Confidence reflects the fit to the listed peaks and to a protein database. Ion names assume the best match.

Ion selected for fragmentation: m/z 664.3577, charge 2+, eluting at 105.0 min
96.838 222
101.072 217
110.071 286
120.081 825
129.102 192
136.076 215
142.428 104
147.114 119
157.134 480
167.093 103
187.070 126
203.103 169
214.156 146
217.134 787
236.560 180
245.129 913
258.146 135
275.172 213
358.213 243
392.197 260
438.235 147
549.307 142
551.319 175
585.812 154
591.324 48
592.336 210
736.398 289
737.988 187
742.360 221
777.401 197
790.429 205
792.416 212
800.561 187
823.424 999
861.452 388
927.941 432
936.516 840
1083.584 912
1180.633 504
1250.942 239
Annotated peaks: {"y1 +K": 147.114, "y2 +Q": 275.172, "y3 +Y": 438.235, "y4 +I": 551.319, "y6 +AN": 736.398, "y7 +S": 823.424, "y8 +L": 936.516, "y9 +F": 1083.584, "y10 +P": 1180.633, "b2 +FP": 245.129, "b3 +F": 392.197, "b7": 777.401, "y1-18": 129.102, "y2-17": 258.146, "a2": 217.134, "internal PFL": 358.213, "imm. Q": 101.072, "imm. F": 120.081, "imm. Y": 136.076}
Shortlist: {"FPFLSANIYQK": "99%"}
PTMs: none | Monoisotopic mass: 1326.6972 Da | Precursor mass error: +2.7 ppm | Cleavages seen: 9 of 10

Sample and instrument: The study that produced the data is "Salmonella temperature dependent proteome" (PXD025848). The sample derives from Salmonella enterica subsp. enterica serovar Typhimurium str. 14028S. Sample details: strain: 14028s (NCTC 12023); genotype: wild type; material: whole cell lysate; treatment: growth temperature 20 °C; medium: LB medium. Protease used: trypsin. For these measurements the instrument was Q Exactive.